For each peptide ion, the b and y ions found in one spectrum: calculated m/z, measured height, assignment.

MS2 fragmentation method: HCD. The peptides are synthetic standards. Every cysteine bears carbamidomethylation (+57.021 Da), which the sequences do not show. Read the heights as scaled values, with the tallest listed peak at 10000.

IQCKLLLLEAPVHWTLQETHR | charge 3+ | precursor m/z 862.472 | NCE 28
mass=175.119;height=2578 [y1]
mass=242.150;height=7153 [b2]
mass=312.178;height=907 [y2]
mass=402.181;height=3540 [b3]
mass=413.226;height=1653 [y3]
mass=530.276;height=1792 [b4]
mass=535.773;height=992 [y8²⁺]
mass=542.268;height=762 [y4]
mass=591.849;height=715 [b10²⁺]
mass=604.302;height=6660 [y9²⁺]
mass=640.376;height=499 [b11²⁺]
mass=643.360;height=4648 [b5]
mass=670.327;height=1339 [y5]
mass=702.363;height=7378 [y11²⁺]
mass=737.881;height=9302 [y12²⁺]
mass=756.444;height=4119 [b6]
mass=758.439;height=3879 [b13²⁺]
mass=783.411;height=2292 [y6]
mass=802.402;height=3938 [y13²⁺]
mass=851.479;height=3540 [b14²⁺]
mass=858.944;height=8555 [y14²⁺]
mass=869.528;height=3108 [b7]
mass=884.458;height=5986 [y7]
mass=902.003;height=604 [b15²⁺]
mass=915.487;height=8247 [y15²⁺]
mass=958.545;height=570 [b16²⁺]
mass=972.029;height=10000 [y16²⁺]
mass=982.612;height=1853 [b8]
mass=1028.571;height=8975 [y17²⁺]
mass=1070.538;height=7207 [y8]
mass=1092.618;height=4192 [y18²⁺]
mass=1111.654;height=1538 [b9]
mass=1172.633;height=8647 [y19²⁺]
mass=1182.692;height=2050 [b10]
mass=1207.597;height=2856 [y9]
mass=1306.665;height=649 [y10]
mass=1378.813;height=1234 [b12]
mass=1403.718;height=3198 [y11]
mass=1603.798;height=610 [y13]

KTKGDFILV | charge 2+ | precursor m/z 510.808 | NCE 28
mass=118.086;height=1196 [y1]
mass=230.150;height=194 [b2]
mass=231.170;height=4556 [y2]
mass=339.184;height=188 [b6²⁺]
mass=344.254;height=55 [y3]
mass=358.245;height=270 [b3]
mass=395.727;height=2585 [b7²⁺]
mass=415.266;height=60 [b4]
mass=452.269;height=2107 [b8²⁺]
mass=491.323;height=18 [y4]
mass=530.293;height=394 [b5]
mass=677.362;height=1097 [b6]
mass=790.446;height=10000 [b7]
mass=892.514;height=254 [y8]
mass=903.530;height=1876 [b8]

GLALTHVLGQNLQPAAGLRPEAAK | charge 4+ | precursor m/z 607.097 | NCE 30
mass=147.113;height=538 [y1]
mass=171.113;height=1616 [b2]
mass=218.150;height=165 [y2]
mass=242.150;height=1294 [b3]
mass=258.145;height=71 [y5²⁺]
mass=289.187;height=186 [y3]
mass=346.708;height=47 [b7²⁺]
mass=355.234;height=99 [b4]
mass=360.877;height=544 [y11³⁺]
mass=403.250;height=49 [b8²⁺]
mass=421.248;height=120 [y8²⁺]
mass=456.767;height=275 [y9²⁺]
mass=492.285;height=303 [y10²⁺]
mass=495.790;height=190 [b10²⁺]
mass=515.282;height=215 [y5]
mass=540.812;height=10000 [y11²⁺]
mass=552.812;height=912 [b11²⁺]
mass=593.341;height=311 [b6]
mass=604.841;height=1359 [y12²⁺]
mass=609.354;height=693 [b12²⁺]
mass=657.369;height=356 [y19³⁺]
mass=661.383;height=649 [y13²⁺]
mass=671.383;height=126 [y6]
mass=691.052;height=453 [y20³⁺]
mass=692.409;height=560 [b7]
mass=718.404;height=667 [y14²⁺]
mass=728.746;height=437 [y21³⁺]
mass=752.425;height=1823 [y22³⁺]
mass=805.493;height=646 [b8]
mass=810.944;height=531 [y16²⁺]
mass=841.489;height=259 [y8]
mass=862.515;height=237 [b9]
mass=867.487;height=309 [y17²⁺]
mass=912.526;height=215 [y9]
mass=917.021;height=122 [y18²⁺]
mass=983.563;height=201 [y10]
mass=990.573;height=402 [b10]
mass=1080.616;height=884 [y11]
mass=1104.616;height=592 [b11]
mass=1217.700;height=146 [b12]
mass=1345.759;height=95 [b13]